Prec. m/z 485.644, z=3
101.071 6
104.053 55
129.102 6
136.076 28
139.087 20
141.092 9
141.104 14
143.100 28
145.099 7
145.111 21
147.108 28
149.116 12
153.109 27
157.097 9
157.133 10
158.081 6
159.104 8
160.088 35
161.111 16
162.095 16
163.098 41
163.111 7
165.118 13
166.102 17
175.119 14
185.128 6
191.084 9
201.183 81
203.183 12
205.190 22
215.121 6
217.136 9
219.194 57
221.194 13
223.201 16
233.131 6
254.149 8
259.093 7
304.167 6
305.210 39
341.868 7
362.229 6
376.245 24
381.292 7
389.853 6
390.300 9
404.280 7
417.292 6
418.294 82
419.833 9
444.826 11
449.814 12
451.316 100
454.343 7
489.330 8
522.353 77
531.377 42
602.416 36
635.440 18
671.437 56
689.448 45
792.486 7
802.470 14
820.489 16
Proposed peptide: [iTRAQ8plex]-LLASMLAK[iTRAQ8plex]
Estimated confidence: 99%
Modified residues: an iTRAQ 8-plex tag on the N-terminus and an iTRAQ 8-plex tag on K8
Calculated mass: 1453.9152 Da
Matched intensity: 44%
Observed mass: 1453.910 Da
Residues the ladder does not order: none
Peak identities:
101.071 6 unassigned
104.053 55 imm M
129.102 6 unassigned
136.076 28 unassigned
139.087 20 unassigned
141.092 9 unassigned
141.104 14 unassigned
143.100 28 unassigned
145.099 7 unassigned
145.111 21 unassigned
147.108 28 unassigned
149.116 12 unassigned
153.109 27 unassigned
157.097 9 unassigned
157.133 10 int. LA-CO
158.081 6 unassigned
159.104 8 unassigned
160.088 35 unassigned
161.111 16 unassigned
162.095 16 unassigned
163.098 41 unassigned
163.111 7 unassigned
165.118 13 unassigned
166.102 17 unassigned
175.119 14 unassigned
185.128 6 int. LA
191.084 9 unassigned
201.183 81 unassigned
203.183 12 unassigned
205.190 22 unassigned
215.121 6 unassigned
217.136 9 unassigned
219.194 57 unassigned
221.194 13 unassigned
223.201 16 unassigned
233.131 6 unassigned
254.149 8 unassigned
259.093 7 unassigned
304.167 6 unassigned
305.210 39 intact tag
341.868 7 unassigned
362.229 6 unassigned
376.245 24 unassigned
381.292 7 unassigned
389.853 6 unassigned
390.300 9 a1+
404.280 7 unassigned
417.292 6 unassigned
418.294 82 b1+
419.833 9 unassigned
444.826 11 unassigned
449.814 12 unassigned
451.316 100 y1+
454.343 7 unassigned
489.330 8 unassigned
522.353 77 y2+
531.377 42 b2+
602.416 36 b3+
635.440 18 y3+
671.437 56 b4-H2O+
689.448 45 b4+
792.486 7 unassigned
802.470 14 b5-H2O+
820.489 16 b5+

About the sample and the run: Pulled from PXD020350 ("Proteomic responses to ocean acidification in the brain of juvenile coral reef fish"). The origin of the sample is Acanthochromis polyacanthus. Sample details: material: whole brain; time: juvenile, 5 weeks old; extract: protein, tryptic peptides, SCX fractionated; mixed channels: control and elevated CO2 (short-term, long-term, inter-generational) for sensitive and tolerant parental phenotypes. Cleaved with trypsin. Spectra from Q Exactive HF.